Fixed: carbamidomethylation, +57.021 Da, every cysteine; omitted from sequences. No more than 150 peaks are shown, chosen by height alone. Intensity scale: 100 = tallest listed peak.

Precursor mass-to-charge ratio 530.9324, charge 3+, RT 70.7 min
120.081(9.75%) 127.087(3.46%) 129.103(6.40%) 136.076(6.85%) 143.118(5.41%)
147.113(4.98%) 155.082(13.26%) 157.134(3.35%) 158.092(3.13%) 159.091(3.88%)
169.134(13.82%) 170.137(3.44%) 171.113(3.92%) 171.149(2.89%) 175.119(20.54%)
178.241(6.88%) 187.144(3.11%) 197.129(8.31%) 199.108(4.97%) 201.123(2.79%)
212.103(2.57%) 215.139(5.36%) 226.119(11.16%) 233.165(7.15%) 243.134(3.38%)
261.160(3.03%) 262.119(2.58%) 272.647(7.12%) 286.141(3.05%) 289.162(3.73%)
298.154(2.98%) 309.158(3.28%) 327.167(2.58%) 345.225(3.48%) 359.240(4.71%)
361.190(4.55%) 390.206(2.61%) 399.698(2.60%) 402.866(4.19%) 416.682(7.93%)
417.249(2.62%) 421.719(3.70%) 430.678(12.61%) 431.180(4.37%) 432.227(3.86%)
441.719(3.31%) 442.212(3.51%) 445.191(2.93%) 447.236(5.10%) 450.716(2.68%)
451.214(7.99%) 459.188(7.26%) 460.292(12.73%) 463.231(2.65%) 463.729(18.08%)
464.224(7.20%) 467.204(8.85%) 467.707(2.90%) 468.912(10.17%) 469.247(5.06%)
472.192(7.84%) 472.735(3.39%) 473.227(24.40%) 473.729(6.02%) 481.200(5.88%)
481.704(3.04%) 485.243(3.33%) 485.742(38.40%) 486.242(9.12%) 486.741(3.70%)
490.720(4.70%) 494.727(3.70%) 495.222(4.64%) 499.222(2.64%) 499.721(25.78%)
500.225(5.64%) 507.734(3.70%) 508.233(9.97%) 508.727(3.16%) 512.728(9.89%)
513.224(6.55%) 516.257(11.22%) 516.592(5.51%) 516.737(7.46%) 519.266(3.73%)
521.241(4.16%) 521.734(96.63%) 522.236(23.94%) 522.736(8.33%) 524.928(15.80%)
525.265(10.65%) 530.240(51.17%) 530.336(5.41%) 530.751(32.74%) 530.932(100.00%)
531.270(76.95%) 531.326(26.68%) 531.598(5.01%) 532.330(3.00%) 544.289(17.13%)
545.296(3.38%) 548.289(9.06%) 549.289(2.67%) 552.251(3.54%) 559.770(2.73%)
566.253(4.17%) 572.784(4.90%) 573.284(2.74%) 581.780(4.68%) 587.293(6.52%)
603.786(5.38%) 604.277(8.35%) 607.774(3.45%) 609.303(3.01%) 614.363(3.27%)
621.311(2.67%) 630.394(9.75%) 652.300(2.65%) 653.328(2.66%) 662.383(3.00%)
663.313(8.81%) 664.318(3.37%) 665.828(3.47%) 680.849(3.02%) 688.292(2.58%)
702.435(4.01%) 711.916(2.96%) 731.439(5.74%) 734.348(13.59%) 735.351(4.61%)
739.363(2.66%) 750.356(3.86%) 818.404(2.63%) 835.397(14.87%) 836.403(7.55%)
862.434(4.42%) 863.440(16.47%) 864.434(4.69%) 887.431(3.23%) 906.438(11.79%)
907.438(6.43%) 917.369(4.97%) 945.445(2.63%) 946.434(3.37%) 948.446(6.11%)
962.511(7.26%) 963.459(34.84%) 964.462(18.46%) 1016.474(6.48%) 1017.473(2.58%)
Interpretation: GEVVPNPETVATAIR and a calcium ion in place of two protons (+37.947 Da), position not fixed by the fragments
Assignment confidence: 0.40
Peak assignments:
- 530.932: precursor 3+
- 531.270: precursor 3+ isotope
- 175.119: y1
- 524.928: precursor-H2O 3+
- 460.292: y4
- 525.265: precursor-H2O 3+ isotope
- 468.912: y13 3+
- 630.394: y6
- 731.439: y7
- 603.786: y11 2+
- 469.247: y13 3+ isotope
- 359.240: y3
- 158.092: y1-NH3
- 286.141: b3
- 653.328: y12 2+

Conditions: Species sampled: Moorella thermoacetica ATCC 39073. The sample: strain: ATCC 39073. enzyme=trypsin. Fragmentation by HCD; spectra measured on Orbitrap Fusion Lumos.